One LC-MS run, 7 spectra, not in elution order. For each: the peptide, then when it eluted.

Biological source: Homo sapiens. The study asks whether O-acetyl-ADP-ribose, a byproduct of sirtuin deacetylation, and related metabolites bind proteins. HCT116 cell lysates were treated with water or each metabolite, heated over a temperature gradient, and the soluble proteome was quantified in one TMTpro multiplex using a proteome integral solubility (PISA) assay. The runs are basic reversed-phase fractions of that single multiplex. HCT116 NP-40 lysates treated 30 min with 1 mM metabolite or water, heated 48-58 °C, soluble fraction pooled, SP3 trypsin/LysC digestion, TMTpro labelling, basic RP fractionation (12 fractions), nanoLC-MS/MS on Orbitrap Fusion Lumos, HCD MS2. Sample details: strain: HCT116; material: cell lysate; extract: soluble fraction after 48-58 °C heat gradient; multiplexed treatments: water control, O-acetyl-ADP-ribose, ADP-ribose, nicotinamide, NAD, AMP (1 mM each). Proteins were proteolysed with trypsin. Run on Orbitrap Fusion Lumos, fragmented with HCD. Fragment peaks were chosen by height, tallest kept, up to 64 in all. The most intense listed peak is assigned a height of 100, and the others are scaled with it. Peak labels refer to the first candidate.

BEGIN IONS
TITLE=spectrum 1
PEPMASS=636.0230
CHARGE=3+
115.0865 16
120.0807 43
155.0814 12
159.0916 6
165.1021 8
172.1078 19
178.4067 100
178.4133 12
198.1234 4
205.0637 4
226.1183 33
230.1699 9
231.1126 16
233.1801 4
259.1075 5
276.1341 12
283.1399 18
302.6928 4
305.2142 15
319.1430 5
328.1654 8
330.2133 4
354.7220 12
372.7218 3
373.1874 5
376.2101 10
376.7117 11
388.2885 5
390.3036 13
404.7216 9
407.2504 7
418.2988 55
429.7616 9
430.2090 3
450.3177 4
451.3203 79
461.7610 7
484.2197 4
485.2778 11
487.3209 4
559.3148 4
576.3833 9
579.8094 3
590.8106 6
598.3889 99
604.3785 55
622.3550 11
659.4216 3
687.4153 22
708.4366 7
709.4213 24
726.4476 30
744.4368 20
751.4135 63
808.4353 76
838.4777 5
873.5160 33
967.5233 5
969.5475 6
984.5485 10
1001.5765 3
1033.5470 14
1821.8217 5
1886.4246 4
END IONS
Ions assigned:
m/z 120.0807: F immonium
m/z 155.0814: int(GP)
m/z 159.0916: W immonium
m/z 198.1234: int(PQ-28)
m/z 205.0637: int(M[+15.9949]G)
m/z 226.1183: int(PQ)
m/z 276.1341: int(QF)
m/z 283.1399: int(GPQ)
m/z 305.2142: cleaved tag
m/z 373.1874: int(PQF)
m/z 390.3036: a1
m/z 418.2988: b1
m/z 430.2090: int(GPQF)
m/z 451.3203: y1
m/z 576.3833: a2
m/z 598.3889: y2
m/z 604.3785: b2
m/z 687.4153: b3-64
m/z 708.4366: y3-18
m/z 709.4213: y3-17
m/z 726.4476: y3
m/z 744.4368: b4-64
m/z 751.4135: b3
m/z 808.4353: b4
m/z 873.5160: y4
m/z 969.5475: b6-64
m/z 984.5485: y5-17
m/z 1001.5765: y5
m/z 1033.5470: b6
Likeliest peptide: [+304.2071]-LWM[+15.9949]GPQFQFK[+304.2071]
Assignment confidence: 0.99
Next best: -
RT (min): 81.7

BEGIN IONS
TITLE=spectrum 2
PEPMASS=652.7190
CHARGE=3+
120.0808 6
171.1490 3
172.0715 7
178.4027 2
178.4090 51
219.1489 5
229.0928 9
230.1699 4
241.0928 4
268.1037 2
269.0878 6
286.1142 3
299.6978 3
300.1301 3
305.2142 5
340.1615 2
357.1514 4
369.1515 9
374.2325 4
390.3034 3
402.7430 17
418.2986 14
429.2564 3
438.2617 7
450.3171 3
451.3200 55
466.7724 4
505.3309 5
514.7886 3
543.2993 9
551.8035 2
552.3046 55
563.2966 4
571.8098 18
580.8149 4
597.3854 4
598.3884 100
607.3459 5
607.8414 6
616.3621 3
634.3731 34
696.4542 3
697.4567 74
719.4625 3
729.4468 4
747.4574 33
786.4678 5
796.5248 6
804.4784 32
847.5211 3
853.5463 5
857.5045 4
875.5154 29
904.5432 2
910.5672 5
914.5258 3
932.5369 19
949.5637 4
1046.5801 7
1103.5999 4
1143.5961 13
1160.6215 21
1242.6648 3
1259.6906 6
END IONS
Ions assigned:
m/z 120.0808: F immonium
m/z 172.0715: int(GN)
m/z 229.0928: int(GNG)
m/z 286.1142: int(GNGG)
m/z 299.6978: y2^2
m/z 300.1301: int(GAGN)
m/z 305.2142: cleaved tag
m/z 390.3034: a1
m/z 418.2986: b1
m/z 451.3200: y1
m/z 505.3309: b2
m/z 598.3884: y2
m/z 616.3621: b3-18
m/z 634.3731: b3
m/z 697.4567: y3
m/z 719.4625: a4
m/z 729.4468: b4-18
m/z 747.4574: b4
m/z 786.4678: b5-18
m/z 796.5248: y4
m/z 804.4784: b5
m/z 847.5211: a6
m/z 853.5463: y5
m/z 857.5045: b6-18
m/z 875.5154: b6
m/z 904.5432: a7
m/z 910.5672: y6
m/z 914.5258: b7-18
m/z 932.5369: b7
m/z 1046.5801: b8
m/z 1103.5999: b9
m/z 1143.5961: b10-17
m/z 1160.6215: b10
m/z 1242.6648: b11-17
m/z 1259.6906: b11
Likeliest peptide: [+304.2071]-ISELGAGNGGVVFK[+304.2071]
Assignment confidence: 0.99
Next best: -
RT (min): 62.9

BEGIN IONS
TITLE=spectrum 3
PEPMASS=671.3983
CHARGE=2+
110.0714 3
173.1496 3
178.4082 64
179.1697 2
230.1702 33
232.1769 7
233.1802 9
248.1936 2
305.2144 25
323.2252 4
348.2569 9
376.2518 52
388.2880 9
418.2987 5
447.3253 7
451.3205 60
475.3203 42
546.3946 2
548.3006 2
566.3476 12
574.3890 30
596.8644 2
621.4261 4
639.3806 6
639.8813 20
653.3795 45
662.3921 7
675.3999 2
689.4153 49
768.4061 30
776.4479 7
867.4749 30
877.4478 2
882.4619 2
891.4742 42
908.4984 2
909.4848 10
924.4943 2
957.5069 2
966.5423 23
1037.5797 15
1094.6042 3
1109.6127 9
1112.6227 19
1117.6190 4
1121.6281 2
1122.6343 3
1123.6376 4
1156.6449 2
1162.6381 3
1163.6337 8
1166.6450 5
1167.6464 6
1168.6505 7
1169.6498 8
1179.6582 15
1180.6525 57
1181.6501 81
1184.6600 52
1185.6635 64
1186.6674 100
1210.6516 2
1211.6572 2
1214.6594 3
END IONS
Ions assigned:
m/z 305.2144: cleaved tag
m/z 348.2569: a1
m/z 376.2518: b1
m/z 447.3253: a2
m/z 451.3205: y1
m/z 475.3203: b2
m/z 546.3946: a3
m/z 566.3476: y2
m/z 574.3890: b3
m/z 653.3795: y3
m/z 662.3921: p-18^2
m/z 689.4153: b4
m/z 768.4061: y4
m/z 776.4479: b5
m/z 867.4749: y5
m/z 891.4742: b6
m/z 966.5423: y6
Likeliest peptide: [+304.2071]-AVVDSDK[+304.2071]
Assignment confidence: 0.99
Next best: -
RT (min): 14.2

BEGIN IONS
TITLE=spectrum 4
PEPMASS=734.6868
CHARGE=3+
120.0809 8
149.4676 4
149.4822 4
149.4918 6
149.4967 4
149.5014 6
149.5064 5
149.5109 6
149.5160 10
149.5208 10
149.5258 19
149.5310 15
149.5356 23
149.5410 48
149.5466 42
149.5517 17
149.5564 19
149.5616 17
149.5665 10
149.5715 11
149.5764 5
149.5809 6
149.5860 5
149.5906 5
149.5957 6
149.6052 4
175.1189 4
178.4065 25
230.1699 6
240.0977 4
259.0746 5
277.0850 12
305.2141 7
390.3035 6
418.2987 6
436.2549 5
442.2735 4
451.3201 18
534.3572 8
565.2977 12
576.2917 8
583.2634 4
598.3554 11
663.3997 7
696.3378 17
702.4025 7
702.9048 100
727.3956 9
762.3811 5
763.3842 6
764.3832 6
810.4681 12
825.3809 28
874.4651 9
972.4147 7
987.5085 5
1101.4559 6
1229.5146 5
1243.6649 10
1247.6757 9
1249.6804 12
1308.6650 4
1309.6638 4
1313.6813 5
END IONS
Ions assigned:
m/z 120.0809: F immonium
m/z 305.2141: cleaved tag
m/z 436.2549: b1
m/z 451.3201: y1
m/z 534.3572: y2-64
m/z 565.2977: b2
m/z 598.3554: y2
m/z 663.3997: y3-64
m/z 696.3378: b3
m/z 727.3956: y3
m/z 810.4681: y4-64
m/z 825.3809: b4
m/z 874.4651: y4
m/z 972.4147: b5
m/z 1101.4559: b6
m/z 1229.5146: b7
m/z 1313.6813: y8-64
Likeliest peptide: [+304.2071]-MEMEM[+15.9949]EQVFEM[+15.9949]K[+304.2071]
Assignment confidence: 0.99
Next best: -
RT (min): 42.7

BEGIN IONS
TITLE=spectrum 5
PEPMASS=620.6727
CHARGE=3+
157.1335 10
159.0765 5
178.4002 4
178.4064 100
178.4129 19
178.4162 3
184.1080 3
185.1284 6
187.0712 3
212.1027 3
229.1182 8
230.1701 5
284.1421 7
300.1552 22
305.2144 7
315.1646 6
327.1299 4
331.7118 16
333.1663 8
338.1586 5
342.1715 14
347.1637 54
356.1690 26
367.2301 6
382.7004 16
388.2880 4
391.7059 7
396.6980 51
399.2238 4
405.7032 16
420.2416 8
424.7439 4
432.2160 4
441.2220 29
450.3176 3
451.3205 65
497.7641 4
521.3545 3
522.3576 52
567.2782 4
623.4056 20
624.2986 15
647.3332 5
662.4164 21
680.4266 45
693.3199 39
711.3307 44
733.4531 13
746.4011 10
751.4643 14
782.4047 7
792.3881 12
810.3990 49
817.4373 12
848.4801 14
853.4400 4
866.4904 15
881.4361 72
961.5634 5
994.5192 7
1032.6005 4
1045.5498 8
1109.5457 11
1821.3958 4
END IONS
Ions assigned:
m/z 157.1335: int(AL-28)
m/z 159.0765: int(GT)
m/z 185.1284: int(AL)
m/z 187.0712: int(DA)
m/z 229.1182: int(LD)
m/z 300.1552: int(ALD)
m/z 305.2144: cleaved tag
m/z 315.1646: int(GSVA)
m/z 331.7118: y4-18^2
m/z 367.2301: y5-18^2
m/z 399.2238: int(VALD)
m/z 420.2416: b1
m/z 424.7439: y6-18^2
m/z 451.3205: y1
m/z 522.3576: y2
m/z 567.2782: b2
m/z 623.4056: y3
m/z 624.2986: b3
m/z 647.3332: b4-64
m/z 662.4164: y4-18
m/z 680.4266: y4
m/z 693.3199: b4-18
m/z 711.3307: b4
m/z 733.4531: y5-18
m/z 746.4011: b5-64
m/z 751.4643: y5
m/z 782.4047: a5
m/z 792.3881: b5-18
m/z 810.3990: b5
m/z 817.4373: b6-64
m/z 848.4801: y6-18
m/z 853.4400: a6
m/z 866.4904: y6
m/z 881.4361: b6
m/z 961.5634: y7-18
m/z 994.5192: b7
m/z 1032.6005: y8-18
m/z 1045.5498: b8-64
m/z 1109.5457: b8
Likeliest peptide: [+304.2071]-DM[+15.9949]GSVALDAGTAK[+304.2071]
Assignment confidence: 0.99
Next best: -
RT (min): 21.7

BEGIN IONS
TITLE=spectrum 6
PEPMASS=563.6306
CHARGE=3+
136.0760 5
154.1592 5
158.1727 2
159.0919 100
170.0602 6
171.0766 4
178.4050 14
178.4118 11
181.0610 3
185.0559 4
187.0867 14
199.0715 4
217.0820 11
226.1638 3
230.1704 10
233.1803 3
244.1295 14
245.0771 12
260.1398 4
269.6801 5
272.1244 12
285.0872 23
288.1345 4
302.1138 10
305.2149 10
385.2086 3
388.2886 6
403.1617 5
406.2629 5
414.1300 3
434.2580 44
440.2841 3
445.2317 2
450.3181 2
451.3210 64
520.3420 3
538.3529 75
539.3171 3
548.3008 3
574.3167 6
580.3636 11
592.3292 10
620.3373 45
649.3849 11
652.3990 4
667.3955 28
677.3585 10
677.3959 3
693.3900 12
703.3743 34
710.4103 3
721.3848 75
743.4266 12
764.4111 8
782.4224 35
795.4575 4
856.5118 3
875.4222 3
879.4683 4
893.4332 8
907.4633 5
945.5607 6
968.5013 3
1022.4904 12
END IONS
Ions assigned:
m/z 159.0919: W immonium
m/z 199.0715: int(ES-18)
m/z 217.0820: int(ES)
m/z 226.1638: y1^2
m/z 245.0771: int(DE)
m/z 260.1398: int(WT-28)
m/z 269.6801: y2^2
m/z 288.1345: int(WT)
m/z 302.1138: int(WD)
m/z 305.2149: cleaved tag
m/z 403.1617: int(TWD)
m/z 406.2629: a1
m/z 434.2580: b1
m/z 451.3210: y1
m/z 520.3420: y2-18
m/z 538.3529: y2
m/z 620.3373: b2
m/z 649.3849: y3-18
m/z 667.3955: y3
m/z 693.3900: a3
m/z 703.3743: b3-18
m/z 721.3848: b3
m/z 764.4111: y4-18
m/z 782.4224: y4
m/z 879.4683: a4
m/z 907.4633: b4
m/z 968.5013: y5
m/z 1022.4904: b5
Likeliest peptide: [+304.2071]-EWTWDESK[+304.2071]
Assignment confidence: 0.99
Next best: -
RT (min): 38.1

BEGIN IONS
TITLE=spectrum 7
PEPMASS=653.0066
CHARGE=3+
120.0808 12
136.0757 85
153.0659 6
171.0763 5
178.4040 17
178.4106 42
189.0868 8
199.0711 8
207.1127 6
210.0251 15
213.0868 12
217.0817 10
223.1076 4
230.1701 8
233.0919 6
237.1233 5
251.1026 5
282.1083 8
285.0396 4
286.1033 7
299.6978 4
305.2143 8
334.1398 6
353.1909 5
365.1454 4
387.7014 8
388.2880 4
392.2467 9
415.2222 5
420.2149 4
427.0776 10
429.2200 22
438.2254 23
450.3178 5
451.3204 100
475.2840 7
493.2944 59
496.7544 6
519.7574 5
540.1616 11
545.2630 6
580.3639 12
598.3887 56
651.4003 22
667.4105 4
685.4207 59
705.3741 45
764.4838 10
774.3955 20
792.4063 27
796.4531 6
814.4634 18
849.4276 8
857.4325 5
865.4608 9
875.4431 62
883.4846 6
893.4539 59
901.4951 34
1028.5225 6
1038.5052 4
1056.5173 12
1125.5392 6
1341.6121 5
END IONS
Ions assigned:
m/z 120.0808: F immonium
m/z 136.0757: Y immonium
m/z 171.0763: int(ST-18)
m/z 189.0868: int(ST)
m/z 199.0711: int(SE-18)
m/z 213.0868: int(PD)
m/z 217.0817: int(SE)
m/z 223.1076: int(YS-28)
m/z 233.0919: int(YS-18)
m/z 251.1026: int(YS)
m/z 299.6978: y2^2
m/z 305.2143: cleaved tag
m/z 392.2467: b1
m/z 451.3204: y1
m/z 475.2840: b2-18
m/z 493.2944: b2
m/z 598.3887: y2
m/z 667.4105: y3-18
m/z 685.4207: y3
m/z 705.3741: b4
m/z 774.3955: b5-18
m/z 792.4063: b5
m/z 796.4531: y4-18
m/z 814.4634: y4
m/z 865.4608: a6
m/z 875.4431: b6-18
m/z 883.4846: y5-18
m/z 893.4539: b6
m/z 901.4951: y5
m/z 1028.5225: a7
m/z 1038.5052: b7-18
m/z 1056.5173: b7
m/z 1125.5392: b8-18
m/z 1341.6121: b10-18
Likeliest peptide: [+304.2071]-STPDSTYSESFK[+304.2071]
Assignment confidence: 0.99
Next best: -
RT (min): 21.9